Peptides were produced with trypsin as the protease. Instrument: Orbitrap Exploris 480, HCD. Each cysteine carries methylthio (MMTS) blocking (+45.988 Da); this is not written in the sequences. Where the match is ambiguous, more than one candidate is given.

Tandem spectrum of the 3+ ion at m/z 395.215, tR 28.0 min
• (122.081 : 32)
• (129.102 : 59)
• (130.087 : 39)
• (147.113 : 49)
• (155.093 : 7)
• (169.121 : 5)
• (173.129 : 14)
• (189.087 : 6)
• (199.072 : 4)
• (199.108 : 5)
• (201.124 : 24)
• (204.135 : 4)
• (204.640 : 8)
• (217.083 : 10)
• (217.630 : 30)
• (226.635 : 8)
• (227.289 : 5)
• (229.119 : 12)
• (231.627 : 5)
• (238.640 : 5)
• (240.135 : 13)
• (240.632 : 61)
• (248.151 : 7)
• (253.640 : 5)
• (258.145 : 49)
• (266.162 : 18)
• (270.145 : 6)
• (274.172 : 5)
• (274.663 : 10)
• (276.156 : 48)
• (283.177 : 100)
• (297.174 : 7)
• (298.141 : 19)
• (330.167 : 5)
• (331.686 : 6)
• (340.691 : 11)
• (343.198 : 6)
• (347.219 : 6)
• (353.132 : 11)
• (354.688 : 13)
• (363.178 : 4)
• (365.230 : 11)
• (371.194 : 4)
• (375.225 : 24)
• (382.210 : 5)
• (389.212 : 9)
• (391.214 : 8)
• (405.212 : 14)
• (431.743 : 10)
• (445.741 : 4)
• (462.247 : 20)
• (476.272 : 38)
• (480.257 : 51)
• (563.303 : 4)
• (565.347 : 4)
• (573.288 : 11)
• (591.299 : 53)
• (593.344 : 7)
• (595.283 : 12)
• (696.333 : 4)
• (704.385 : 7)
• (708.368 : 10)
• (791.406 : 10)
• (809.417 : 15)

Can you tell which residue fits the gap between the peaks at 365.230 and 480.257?
Subtraction gives 115.027, which matches the residue mass of aspartate (D) (115.027).

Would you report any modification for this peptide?
Modifications to report: none.

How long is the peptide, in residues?
10 residues long.

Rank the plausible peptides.
- HKVDIDTVEK	confident, 99%

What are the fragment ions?
129.102 [y1-H2O]; 130.087 [y1-NH3]; 147.113 [y1]; 173.129 [int TV-CO]; 189.087 [int DT-CO]; 199.072 [int DT-H2O]; 201.124 [int TV]; 217.083 [int DT]; 229.119 [int DI]; 231.627 [b4-H2O(2+)]; 238.640 [y4(2+)]; 240.632 [b4(2+)]; 248.151 [b2-H2O]; 258.145 [y2-H2O]; 266.162 [b2]; 276.156 [y2]; 297.174 [b5(2+)]; 330.167 [int IDT]; 343.198 [int KVD]; 347.219 [b3-H2O]; 354.688 [b6(2+)]; 365.230 [b3]; 375.225 [y3]; 389.212 [precursor-H2O(3+)]; 405.212 [b7(2+)]; 445.741 [b8-H2O(2+)]; 462.247 [b4-H2O]; 476.272 [y4]; 480.257 [b4]; 565.347 [a5]; 573.288 [y5-H2O]; 591.299 [y5]; 593.344 [b5]; 704.385 [y6]; 708.368 [b6]; 791.406 [b7-H2O]; 809.417 [b7]

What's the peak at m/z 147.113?
m/z 147.113 corresponds to y1, i.e. the last residue (K), charge 1+.

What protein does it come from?
T-complex protein 1 subunit epsilon (CCT5, O04450), residues 260 to 269; the same sequence is also encoded elsewhere (other genes: 1).

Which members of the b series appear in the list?
b2, b3, b4, b5, b6 and b7.

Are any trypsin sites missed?
1 skipped, after K2.